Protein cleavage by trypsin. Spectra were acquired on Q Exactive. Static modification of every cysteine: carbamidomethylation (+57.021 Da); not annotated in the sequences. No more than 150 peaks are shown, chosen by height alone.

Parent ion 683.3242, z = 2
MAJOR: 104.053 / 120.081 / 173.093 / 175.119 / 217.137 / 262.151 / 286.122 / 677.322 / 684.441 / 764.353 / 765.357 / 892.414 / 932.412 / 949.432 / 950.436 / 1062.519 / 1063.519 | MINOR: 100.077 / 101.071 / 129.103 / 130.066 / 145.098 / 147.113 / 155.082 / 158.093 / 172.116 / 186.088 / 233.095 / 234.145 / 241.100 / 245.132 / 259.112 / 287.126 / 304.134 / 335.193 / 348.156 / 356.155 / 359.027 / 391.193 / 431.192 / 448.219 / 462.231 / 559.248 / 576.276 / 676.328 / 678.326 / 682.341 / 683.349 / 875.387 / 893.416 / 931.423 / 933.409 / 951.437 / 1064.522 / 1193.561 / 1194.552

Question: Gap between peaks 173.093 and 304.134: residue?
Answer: Peak-to-peak difference 131.041; matches methionine (M), residue mass 131.040.

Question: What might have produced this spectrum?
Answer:
1. ATMLGQSTNAESR, near certain

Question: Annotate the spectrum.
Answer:
m/z 101.071: Q immonium
m/z 104.053: M immonium
m/z 145.098: a2
m/z 155.082: b2-H2O
m/z 158.093: y1-NH3
m/z 173.093: b2
m/z 175.119: y1
m/z 186.088: int GQ
m/z 217.137: int ML-CO
m/z 233.095: int TM
m/z 245.132: int ML
m/z 262.151: y2
m/z 286.122: b3-H2O
m/z 287.126: b3-H2O 13C
m/z 304.134: b3
m/z 391.193: y3
m/z 431.192: int QSTN
m/z 462.231: y4
m/z 559.248: y5-NH3
m/z 576.276: y5
m/z 677.322: y6
m/z 678.326: y6 13C
m/z 764.353: y7
m/z 765.357: y7 13C
m/z 875.387: y8-NH3
m/z 892.414: y8
m/z 893.416: y8 13C
m/z 931.423: y9-H2O
m/z 932.412: y9-NH3
m/z 933.409: y9-NH3 13C
m/z 949.432: y9
m/z 950.436: y9 13C
m/z 951.437: y9 13C2
m/z 1062.519: y10
m/z 1063.519: y10 13C
m/z 1064.522: y10 13C2
m/z 1193.561: y11

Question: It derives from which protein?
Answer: Probable transmembrane ascorbate ferrireductase 3 (CYB561C, Q67ZF6), residues 186 to 198; number of other genes with the same peptide: 2.

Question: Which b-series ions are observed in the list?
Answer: b2 and b3.

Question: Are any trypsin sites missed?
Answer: None present.